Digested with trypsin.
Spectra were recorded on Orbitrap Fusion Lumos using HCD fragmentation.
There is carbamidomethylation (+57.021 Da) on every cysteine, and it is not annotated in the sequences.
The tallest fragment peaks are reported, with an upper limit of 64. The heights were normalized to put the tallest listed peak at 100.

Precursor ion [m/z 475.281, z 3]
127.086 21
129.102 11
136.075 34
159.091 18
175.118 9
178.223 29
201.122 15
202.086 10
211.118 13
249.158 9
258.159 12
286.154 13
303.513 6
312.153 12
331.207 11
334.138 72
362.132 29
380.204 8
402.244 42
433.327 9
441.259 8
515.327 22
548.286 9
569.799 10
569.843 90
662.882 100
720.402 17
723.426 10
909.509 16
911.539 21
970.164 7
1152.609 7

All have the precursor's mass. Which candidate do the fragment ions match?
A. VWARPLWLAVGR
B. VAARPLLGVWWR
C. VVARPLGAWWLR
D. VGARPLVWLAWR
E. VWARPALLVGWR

Final answer: A, VWARPLWLAVGR.

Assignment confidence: high, 99%
What each peak is: imm. W at 159.09, y1 at 175.12, a2 at 258.16, b2 at 286.15, y3 at 331.21, y4 at 402.24, y5 at 515.33, y10^2+ at 569.84, y11^2+ at 662.88, b6 at 723.43, b7 at 909.51, y8 at 911.54